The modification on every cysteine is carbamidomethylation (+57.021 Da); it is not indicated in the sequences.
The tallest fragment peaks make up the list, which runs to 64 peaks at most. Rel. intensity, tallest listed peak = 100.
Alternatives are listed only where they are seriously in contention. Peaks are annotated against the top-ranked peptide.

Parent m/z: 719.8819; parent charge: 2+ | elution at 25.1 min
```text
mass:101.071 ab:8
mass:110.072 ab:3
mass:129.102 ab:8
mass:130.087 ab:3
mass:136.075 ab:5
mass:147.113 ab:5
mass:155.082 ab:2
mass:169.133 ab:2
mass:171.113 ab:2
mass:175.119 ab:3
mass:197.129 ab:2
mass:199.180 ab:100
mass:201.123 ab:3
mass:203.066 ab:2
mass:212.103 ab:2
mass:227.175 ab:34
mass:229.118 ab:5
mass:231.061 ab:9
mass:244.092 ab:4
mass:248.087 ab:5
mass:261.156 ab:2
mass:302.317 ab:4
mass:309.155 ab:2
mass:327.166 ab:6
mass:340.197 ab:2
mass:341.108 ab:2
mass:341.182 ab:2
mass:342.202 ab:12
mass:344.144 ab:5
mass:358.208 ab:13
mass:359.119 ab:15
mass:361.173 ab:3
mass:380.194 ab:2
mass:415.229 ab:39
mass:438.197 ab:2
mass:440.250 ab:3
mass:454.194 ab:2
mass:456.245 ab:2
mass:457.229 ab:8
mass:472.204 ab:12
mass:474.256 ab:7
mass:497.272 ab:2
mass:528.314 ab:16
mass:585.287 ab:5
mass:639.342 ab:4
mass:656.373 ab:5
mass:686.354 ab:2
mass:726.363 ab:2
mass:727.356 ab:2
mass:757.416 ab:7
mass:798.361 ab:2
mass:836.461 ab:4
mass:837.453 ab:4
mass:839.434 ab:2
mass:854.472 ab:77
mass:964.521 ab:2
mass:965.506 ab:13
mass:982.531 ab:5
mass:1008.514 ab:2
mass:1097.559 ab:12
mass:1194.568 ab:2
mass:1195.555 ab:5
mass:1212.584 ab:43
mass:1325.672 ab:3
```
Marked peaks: y1+ +K (147.113); y2+ +N (261.156); y3+ +P (358.208); y4+ +G (415.229); y5+ +L (528.314); y6+ +Q (656.373); y7+ +T (757.416); y8+ +P (854.472); y9+ +Q (982.531); y10+ +D (1097.559); y11+ +D (1212.584); y12+ +I (1325.672); b2+ +II (227.175); b3+ +D (342.202); b4+ +D (457.229); b5+ +Q (585.287); y1-H2O+ (129.102); y1-NH3+ (130.087); y3-H2O+ (340.197); y3-NH3+ (341.182); y6-NH3+ (639.342); y8-H2O+ (836.461); y8-NH3+ (837.453); y9-H2O+ (964.521); y9-NH3+ (965.506); y11-H2O+ (1194.568); y11-NH3+ (1195.555); a2+ (199.180); int(GP) (155.082); int(LG) (171.113); int(ID-CO) (201.123); int(DD-CO) (203.066); int(PN) (212.103); int(ID) (229.118); int(DD) (231.061); int(DQ) (244.092); int(QPT-H2O) (309.155); int(QPT) (327.166); int(IDD) (344.144); int(DDQ) (359.119); int(PTQL) (440.250); int(IDDQ) (472.204); int(PTQLG) (497.272); immonium Q (101.071)
Sequences that fit:
1. IIDDQPTQLGPNK: near certain
Calculated mass: 1437.7464 Da | Precursor mass error: +2.0 ppm | Share of listed intensity explained: 90% | Bond coverage: 12 of 12

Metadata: In terms of species, the sample is from Giardia duodenalis assemblage B. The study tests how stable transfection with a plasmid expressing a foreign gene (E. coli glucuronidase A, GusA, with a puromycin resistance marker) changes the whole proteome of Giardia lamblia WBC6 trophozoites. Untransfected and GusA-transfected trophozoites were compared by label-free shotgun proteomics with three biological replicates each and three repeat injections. Sample details: strain: WBC6; material: trophozoites; genotype: wild type (untransfected); medium: modified TYI-S-33. The sample was digested using trypsin. The instrument was Q Exactive HF, and the fragmentation method was HCD.